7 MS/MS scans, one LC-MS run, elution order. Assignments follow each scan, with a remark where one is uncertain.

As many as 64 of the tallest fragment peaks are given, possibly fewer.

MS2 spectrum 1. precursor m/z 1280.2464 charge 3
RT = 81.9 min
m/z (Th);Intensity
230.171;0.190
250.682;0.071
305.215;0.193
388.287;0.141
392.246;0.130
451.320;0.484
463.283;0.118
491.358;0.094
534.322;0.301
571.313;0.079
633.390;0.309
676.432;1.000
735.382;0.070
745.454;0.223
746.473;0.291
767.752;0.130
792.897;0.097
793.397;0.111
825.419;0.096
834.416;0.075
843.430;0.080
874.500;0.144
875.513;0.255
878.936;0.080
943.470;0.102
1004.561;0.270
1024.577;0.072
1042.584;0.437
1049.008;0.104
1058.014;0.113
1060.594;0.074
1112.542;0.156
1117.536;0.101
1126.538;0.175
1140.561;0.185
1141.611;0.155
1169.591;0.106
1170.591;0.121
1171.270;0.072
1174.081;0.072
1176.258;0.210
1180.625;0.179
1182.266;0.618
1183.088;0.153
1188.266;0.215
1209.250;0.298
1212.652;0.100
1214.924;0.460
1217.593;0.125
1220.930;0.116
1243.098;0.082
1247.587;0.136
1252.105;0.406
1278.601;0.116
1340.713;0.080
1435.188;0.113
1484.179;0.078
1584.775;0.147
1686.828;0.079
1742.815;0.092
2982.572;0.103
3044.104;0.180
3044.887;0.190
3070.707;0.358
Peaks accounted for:
mz,ion
305.22,intact tag
392.25,b1
451.32,y1
463.28,b2
534.32,b3
571.31,b8 2+
633.39,b4
676.43,y3
735.38,b11 2+
745.45,y4-H3PO4
746.47,b5
792.90,b12 2+
793.40,b12 2+ isotope
825.42,y4-H2O
834.42,b13-H2O 2+
843.43,y4
874.50,y5-H3PO4
875.51,b6
878.94,b14 2+
1004.56,b7
1042.58,y7-H3PO4
1049.01,b17-H2O 2+
1058.01,b17 2+
1117.54,b18-H2O 2+
1126.54,b18 2+
1140.56,y7
1141.61,b8
1174.08,b19-H2O 2+
1183.09,b19 2+
1212.65,b9
1217.59,b20-H3PO4 2+
1247.59,prec-H3PO4 3+
1340.71,b10
1584.78,b12
Call: (+304.21)-SAAVLEEHAQEDTAQETHLS(+79.97)S(+79.97)PAES(+79.97)PQK(+304.21)
Posterior probability: 70%
Competing matches: (+304.21)-SAAVLEEHAQEDTAQET(+79.97)HLSS(+79.97)PAES(+79.97)PQK(+304.21) 15%; (+304.21)-SAAVLEEHAQEDT(+79.97)AQETHLSS(+79.97)PAES(+79.97)PQK(+304.21) 10%
Source protein: Ankyrin repeat and sterile alpha motif domain-containing protein 1B (Anks1b, Q8BIZ1)

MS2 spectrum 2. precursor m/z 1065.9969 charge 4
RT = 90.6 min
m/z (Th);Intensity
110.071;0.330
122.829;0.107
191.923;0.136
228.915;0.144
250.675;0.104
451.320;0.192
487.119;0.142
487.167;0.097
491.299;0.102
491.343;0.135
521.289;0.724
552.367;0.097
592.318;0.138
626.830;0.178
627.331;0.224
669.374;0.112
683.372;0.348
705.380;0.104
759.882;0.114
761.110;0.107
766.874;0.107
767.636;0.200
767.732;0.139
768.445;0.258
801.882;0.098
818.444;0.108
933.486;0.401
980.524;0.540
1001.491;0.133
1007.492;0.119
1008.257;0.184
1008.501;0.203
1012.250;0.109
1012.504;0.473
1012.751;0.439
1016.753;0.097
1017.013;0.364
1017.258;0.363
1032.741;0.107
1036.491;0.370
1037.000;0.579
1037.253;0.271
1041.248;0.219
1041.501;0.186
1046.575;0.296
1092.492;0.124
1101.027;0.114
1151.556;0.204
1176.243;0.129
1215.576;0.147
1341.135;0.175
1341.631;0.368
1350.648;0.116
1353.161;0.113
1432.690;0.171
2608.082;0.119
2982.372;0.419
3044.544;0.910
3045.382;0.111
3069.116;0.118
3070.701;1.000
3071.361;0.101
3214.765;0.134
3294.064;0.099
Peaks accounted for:
mz,ion
110.07,imm(H)
451.32,y1
521.29,b2
552.37,y2
592.32,b8 2+
626.83,b9-H3PO4 2+
627.33,b9-H3PO4 2+ isotope
683.37,b10-H3PO4 2+
705.38,b4
766.87,b11-H3PO4 2+
768.45,y4
933.49,b6
980.52,y6
1036.49,y15 2+
1037.00,y15 2+ isotope
1041.25,prec-H3PO4 4+
1041.50,prec-H3PO4 4+ isotope
1046.58,b7
1215.58,y18 2+
1350.65,b9
Call: (+304.21)-TDPSLDLHS(+79.97)LS(+79.97)SIETQPAQEEHREDPDSETK(+304.21) isolated at M+1
Posterior probability: 75%
Competing matches: (+304.21)-TDPSLDLHS(+79.97)LSS(+79.97)IETQPAQEEHREDPDSETK(+304.21) isolated at M+1 15%; (+304.21)-TDPSLDLHS(+79.97)LS(+79.97)SIETQ(+0.98)PAQEEHREDPDSETK(+304.21) 5%
Source protein: Protein 4.1 (Epb41, P48193)

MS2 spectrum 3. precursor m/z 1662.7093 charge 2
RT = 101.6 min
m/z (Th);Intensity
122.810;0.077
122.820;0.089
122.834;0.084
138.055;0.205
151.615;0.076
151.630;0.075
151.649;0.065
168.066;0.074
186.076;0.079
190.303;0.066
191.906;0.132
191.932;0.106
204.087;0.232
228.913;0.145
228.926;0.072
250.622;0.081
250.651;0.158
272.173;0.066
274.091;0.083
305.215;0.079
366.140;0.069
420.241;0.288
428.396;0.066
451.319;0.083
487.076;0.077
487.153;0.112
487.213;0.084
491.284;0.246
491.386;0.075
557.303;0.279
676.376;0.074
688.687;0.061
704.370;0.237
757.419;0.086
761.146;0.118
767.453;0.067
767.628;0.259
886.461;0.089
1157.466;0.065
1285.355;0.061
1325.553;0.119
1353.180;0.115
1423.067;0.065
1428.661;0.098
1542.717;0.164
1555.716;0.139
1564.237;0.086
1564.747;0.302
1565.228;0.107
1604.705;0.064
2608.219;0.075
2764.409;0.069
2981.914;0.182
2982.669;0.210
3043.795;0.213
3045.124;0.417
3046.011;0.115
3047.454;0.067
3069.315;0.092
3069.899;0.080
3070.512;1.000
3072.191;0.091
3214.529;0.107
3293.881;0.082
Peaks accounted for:
mz,ion
272.17,y2
305.22,intact tag
420.24,b1
557.30,b2
676.38,a3
704.37,b3
757.42,y7
886.46,y8
Call: (+304.21)-DHFPIEEAEEEDTS(+79.97)S(+79.97)QEESISPTPR isolated at M+1
Posterior probability: 35%
Competing matches: (+304.21)-DHFPIEEAEEEDT(+79.97)S(+79.97)SQEESISPTPR isolated at M+1 30%; (+304.21)-DHFPIEEAEEEDT(+79.97)SS(+79.97)QEESISPTPR isolated at M+1 20%
Source protein: Protein TANC1 (Tanc1, Q0VGY8)

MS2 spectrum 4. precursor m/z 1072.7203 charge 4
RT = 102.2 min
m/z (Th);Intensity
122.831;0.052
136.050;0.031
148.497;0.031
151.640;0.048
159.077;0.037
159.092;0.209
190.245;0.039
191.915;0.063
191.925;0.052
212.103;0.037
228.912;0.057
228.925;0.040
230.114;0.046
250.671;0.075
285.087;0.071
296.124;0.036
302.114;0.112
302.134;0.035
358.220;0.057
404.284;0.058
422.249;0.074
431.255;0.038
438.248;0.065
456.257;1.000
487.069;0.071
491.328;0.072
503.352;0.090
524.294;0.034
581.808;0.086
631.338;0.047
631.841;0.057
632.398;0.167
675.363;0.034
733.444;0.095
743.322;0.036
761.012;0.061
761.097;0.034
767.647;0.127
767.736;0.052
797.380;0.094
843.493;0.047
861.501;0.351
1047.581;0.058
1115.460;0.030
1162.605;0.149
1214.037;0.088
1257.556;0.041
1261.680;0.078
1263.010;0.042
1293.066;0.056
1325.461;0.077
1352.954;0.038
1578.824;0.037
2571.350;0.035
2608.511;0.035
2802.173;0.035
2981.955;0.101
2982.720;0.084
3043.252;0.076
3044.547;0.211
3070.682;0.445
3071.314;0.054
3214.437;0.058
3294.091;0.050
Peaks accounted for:
mz,ion
159.08,SA internal
159.09,imm(W)
212.10,TQ-H2O internal
230.11,TQ internal
302.11,WD internal
302.13,DVS internal
404.28,b1
438.25,y4-H2O
456.26,y4
503.35,b2
632.40,b3
733.44,b4
797.38,y7
843.49,b5-H2O
861.50,b5
1047.58,b6
1115.46,y19 2+
1162.61,b7
1261.68,b8
1263.01,y22-H3PO4 2+
Call: (+304.21)-VVETQWDVSSAASPES(+79.97)PEEC(+57.02)ARPEEPAS(+79.97)PEDPPSR isolated at M+1
Posterior probability: 60%
Competing matches: (+304.21)-VVETQWDVSSAAS(+79.97)PESPEEC(+57.02)ARPEEPAS(+79.97)PEDPPSR isolated at M+1 15%; (+304.21)-VVETQWDVSS(+79.97)AASPESPEEC(+57.02)ARPEEPAS(+79.97)PEDPPSR isolated at M+1 5%; (+304.21)-VVETQWDVS(+79.97)SAASPESPEEC(+57.02)ARPEEPAS(+79.97)PEDPPSR isolated at M+1 5%
Source protein: Kelch repeat and BTB domain-containing protein 11 (Kbtbd11, Q8BNW9)

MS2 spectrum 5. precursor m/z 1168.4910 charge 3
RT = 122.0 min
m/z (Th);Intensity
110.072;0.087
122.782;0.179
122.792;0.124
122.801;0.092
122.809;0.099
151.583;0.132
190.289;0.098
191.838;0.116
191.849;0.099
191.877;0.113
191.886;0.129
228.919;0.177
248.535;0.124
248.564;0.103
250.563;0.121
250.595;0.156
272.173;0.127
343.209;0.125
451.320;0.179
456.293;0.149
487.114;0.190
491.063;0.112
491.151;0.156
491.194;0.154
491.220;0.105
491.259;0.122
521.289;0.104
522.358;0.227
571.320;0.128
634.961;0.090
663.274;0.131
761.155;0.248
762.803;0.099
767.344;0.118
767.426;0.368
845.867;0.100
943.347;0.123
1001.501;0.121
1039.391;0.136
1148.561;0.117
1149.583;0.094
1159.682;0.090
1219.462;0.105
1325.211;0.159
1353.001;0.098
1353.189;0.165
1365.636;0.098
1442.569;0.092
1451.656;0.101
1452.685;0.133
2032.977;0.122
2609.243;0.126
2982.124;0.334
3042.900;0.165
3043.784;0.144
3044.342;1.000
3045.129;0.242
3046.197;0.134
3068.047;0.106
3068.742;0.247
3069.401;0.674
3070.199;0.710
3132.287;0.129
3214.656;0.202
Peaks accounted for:
mz,ion
110.07,imm(H)
272.17,y2
343.21,y3
456.29,y4
521.29,b2
571.32,y5
663.27,b9-H3PO4 2+
943.35,b13-H2O 2+
1001.50,y9
1148.56,y10
1451.66,y13
3132.29,b25-H3PO4
Call: (+304.21)-TDST(+79.97)HS(+79.97)SNESEYTFSSEFAETEDIAPR isolated at M+2
Posterior probability: 15%
Competing matches: (+304.21)-TDS(+79.97)THS(+79.97)SNESEYTFSSEFAETEDIAPR isolated at M+2 15%; (+304.21)-TDSTHS(+79.97)S(+79.97)NESEYTFSSEFAETEDIAPR isolated at M+2 15%; (+304.21)-TDST(+79.97)HSS(+79.97)NESEYTFSSEFAETEDIAPR isolated at M+2 10%

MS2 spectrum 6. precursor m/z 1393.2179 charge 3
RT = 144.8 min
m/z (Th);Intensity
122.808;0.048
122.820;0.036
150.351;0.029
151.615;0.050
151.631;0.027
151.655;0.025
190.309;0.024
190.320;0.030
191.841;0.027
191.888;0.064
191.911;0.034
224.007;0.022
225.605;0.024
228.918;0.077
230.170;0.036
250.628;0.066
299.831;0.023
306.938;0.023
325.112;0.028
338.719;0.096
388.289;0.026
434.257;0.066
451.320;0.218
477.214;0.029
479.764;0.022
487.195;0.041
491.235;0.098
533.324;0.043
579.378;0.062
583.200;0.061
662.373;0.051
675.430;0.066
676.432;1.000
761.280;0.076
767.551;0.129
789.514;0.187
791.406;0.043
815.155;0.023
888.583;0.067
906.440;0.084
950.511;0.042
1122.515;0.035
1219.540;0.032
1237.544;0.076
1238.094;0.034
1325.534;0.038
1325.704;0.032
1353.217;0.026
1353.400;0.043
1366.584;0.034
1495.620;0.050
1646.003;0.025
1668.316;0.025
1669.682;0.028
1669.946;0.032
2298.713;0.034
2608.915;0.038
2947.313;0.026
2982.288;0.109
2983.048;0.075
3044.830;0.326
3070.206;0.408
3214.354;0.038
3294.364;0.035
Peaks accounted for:
mz,ion
338.72,y3 2+
434.26,b1
451.32,y1
533.32,b2
579.38,y2
662.37,b3
676.43,y3
789.51,y4
791.41,b4
888.58,y5
906.44,b5
1122.52,b7
1219.54,b8-H2O
1237.54,b8
1366.58,b9
1495.62,b10
Call: (+304.21)-EVEEDSEDEEM(+15.99)S(+79.97)EDEDDS(+79.97)S(+79.97)GEEEVVIPQK(+304.21)
Posterior probability: 40%

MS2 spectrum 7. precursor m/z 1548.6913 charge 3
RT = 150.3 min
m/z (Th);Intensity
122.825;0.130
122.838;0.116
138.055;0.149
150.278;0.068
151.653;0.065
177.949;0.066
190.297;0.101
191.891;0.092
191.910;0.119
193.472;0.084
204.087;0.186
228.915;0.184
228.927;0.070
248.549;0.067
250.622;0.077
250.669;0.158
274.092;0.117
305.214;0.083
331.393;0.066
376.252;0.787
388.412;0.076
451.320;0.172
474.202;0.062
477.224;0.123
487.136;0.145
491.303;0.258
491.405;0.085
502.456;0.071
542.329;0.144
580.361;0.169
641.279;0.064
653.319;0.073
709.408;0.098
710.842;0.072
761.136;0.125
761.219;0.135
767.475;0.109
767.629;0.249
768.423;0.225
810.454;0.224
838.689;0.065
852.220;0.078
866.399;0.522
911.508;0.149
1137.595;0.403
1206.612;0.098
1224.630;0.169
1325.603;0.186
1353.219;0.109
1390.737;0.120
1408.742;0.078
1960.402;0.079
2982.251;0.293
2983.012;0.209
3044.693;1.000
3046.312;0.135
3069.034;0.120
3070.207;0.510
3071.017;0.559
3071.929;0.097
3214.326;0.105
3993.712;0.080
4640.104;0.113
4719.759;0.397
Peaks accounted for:
mz,ion
305.21,intact tag
376.25,b1
451.32,y1
542.33,b3-H3PO4
580.36,y2
641.28,PDDLEA internal
653.32,PPTEEV internal
709.41,y3
768.42,b5-H3PO4
810.45,y4
866.40,b5
911.51,y5
1137.60,y7
1206.61,y8-H2O
1224.63,y8
1390.74,y10-H2O
1408.74,y10
Call: (+304.21)-APS(+79.97)PEPPTEEVAAETNS(+79.97)T(+79.97)PDDLEAQDALSPETTEEK(+304.21)
Posterior probability: 20%
Competing matches: (+304.21)-APS(+79.97)PEPPT(+79.97)EEVAAETNST(+79.97)PDDLEAQDALSPETTEEK(+304.21) 15%; (+304.21)-APS(+79.97)PEPPTEEVAAET(+79.97)NST(+79.97)PDDLEAQDALSPETTEEK(+304.21) 10%; (+304.21)-APS(+79.97)PEPPTEEVAAETNST(+79.97)PDDLEAQDALS(+79.97)PETTEEK(+304.21) 10%

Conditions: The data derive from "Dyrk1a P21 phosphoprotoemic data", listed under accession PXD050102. The sample was sourced from Mus musculus. The study characterises knock-in mice carrying a human autism-linked Dyrk1a frameshift mutation (I48K) and tests whether early chronic lithium treatment rescues their phenotypes. Whole-brain phospho-proteomes were compared between wild-type and mutant mice, vehicle- or lithium-treated, at postnatal day 21. Only two fraction runs are deposited, so each run likely holds several conditions. Whole brains snap-frozen, trypsin-digested, fractionated by solid-phase extraction; phosphopeptides enriched by site-specific antibody immunoaffinity (protein A beads); LC-MS/MS on Orbitrap Fusion. Experimental condition: material: whole brain; time: postnatal day 21; extract: phosphopeptide immunoaffinity enrichment. Proteolysis: trypsin. Data were collected with HCD fragmentation on Orbitrap Fusion.